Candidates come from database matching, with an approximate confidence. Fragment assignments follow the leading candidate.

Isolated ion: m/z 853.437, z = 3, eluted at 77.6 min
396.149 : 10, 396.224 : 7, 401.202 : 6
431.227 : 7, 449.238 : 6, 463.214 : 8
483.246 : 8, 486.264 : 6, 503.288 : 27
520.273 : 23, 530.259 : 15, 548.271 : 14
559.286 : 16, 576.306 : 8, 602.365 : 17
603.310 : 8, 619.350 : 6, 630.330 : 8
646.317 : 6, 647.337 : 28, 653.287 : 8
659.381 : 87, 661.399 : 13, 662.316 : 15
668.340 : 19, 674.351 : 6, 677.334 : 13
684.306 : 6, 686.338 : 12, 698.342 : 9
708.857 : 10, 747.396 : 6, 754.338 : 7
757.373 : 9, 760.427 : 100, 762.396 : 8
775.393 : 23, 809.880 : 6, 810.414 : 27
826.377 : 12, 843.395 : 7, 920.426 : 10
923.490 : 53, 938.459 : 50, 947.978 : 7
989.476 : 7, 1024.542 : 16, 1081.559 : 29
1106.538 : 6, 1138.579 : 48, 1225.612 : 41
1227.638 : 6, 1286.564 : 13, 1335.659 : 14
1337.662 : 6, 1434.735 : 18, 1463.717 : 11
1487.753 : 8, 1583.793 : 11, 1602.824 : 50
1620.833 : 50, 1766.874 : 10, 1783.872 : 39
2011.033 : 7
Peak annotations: 396.22 [internal-PAVQ] | 401.20 [b4] | 431.23 [internal-YPAV] | 463.21 [internal-TDFV] | 486.26 [y4-17] | 503.29 [y4] | 520.27 [a5] | 530.26 [b5-18] | 548.27 [b5] | 602.37 [y5] | 647.34 [b6] | 659.38 [y6] | 668.34 [y13-18^2+] | 677.33 [y13^2+] | 747.40 [a7] | 757.37 [b7-18] | 760.43 [y7] | 762.40 [y15^2+] | 775.39 [b7] | 923.49 [y8] | 938.46 [b8] | 947.98 [y18-17^2+] | 1024.54 [y9] | 1081.56 [y10] | 1106.54 [b10] | 1138.58 [y11] | 1225.61 [y12] | 1335.66 [y13-18] | 1434.74 [y14-18] | 1602.82 [y16-18] | 1620.83 [y16] | 1766.87 [y17-17] | 1783.87 [y17] | 2011.03 [y19]
Sequence: ALTDFVQYPAVQSGGTYTGVSQLR (99%)
Modified residues: none
Explained intensity: 75%
Measured neutral mass: 2557.289 Da
Order not shown by the fragments: A1-D4, S21-R24

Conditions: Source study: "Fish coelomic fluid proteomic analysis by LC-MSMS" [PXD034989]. Proteolytic enzyme: trypsin. What were the spectra measured on? timsTOF Pro.